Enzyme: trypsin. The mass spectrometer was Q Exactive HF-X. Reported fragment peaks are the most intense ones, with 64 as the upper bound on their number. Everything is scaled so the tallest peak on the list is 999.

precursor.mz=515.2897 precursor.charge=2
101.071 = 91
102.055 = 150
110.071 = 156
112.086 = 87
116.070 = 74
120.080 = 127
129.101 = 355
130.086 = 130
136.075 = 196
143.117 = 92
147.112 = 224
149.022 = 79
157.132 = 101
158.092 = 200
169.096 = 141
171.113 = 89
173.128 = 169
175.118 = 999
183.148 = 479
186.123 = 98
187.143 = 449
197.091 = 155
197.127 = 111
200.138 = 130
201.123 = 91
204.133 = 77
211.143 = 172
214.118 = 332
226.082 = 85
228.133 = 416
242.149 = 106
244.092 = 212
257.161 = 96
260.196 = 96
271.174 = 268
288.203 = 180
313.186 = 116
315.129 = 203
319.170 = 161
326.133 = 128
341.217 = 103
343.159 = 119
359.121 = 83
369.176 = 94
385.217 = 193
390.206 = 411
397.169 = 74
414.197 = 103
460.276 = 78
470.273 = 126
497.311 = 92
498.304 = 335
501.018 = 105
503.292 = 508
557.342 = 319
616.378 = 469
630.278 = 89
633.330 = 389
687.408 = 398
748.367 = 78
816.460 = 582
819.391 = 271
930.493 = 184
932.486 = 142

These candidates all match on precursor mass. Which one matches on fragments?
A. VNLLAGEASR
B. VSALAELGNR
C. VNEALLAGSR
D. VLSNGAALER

C

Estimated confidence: confident
Labelled peaks: 175.118 is y1; 319.170 is y3; 390.206 is y4; 503.292 is y5; 616.378 is y6; 687.408 is y7; 816.460 is y8; 930.493 is y9; 214.118 is b2; 343.159 is b3; 414.197 is b4; 158.092 is y1-NH3; 197.091 is b2-NH3; 326.133 is b3-NH3; 397.169 is b4-NH3; 186.123 is a2; 242.149 is internal LAG; 315.129 is internal NEA; 102.055 is imm. E; 112.086 is imm. R-NH3